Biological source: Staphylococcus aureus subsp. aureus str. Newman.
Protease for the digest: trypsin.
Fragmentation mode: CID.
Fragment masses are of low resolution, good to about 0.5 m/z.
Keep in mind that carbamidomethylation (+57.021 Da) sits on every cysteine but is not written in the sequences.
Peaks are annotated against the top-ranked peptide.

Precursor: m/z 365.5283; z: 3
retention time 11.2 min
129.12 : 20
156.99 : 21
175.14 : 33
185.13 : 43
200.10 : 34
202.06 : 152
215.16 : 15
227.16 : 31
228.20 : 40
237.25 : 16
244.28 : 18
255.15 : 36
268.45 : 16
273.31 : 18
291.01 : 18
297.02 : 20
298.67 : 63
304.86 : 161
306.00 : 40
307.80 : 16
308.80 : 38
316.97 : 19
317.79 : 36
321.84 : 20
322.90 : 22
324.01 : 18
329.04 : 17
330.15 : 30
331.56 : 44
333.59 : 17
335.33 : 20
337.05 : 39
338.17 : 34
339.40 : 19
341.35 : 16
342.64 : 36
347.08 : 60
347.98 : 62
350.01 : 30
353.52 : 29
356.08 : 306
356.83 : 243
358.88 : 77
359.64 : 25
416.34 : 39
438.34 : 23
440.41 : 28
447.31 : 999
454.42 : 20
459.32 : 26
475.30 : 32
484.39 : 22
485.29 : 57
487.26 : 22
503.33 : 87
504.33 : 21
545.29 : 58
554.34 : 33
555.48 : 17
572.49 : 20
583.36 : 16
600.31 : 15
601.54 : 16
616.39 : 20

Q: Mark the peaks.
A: 175.14: y1 +R; 416.34: y3 +IQ; 447.31: y8 2+; 202.06: b2 +SN

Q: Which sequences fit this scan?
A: {"SNPSHGVIQR": "98%"}

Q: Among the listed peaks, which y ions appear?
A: y1, y3 and y8.

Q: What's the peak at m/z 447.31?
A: m/z 447.31 is due to y8 2+, that is, the last 8 residues (PSHGVIQR), charge 2+.

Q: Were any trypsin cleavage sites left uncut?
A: No site was missed.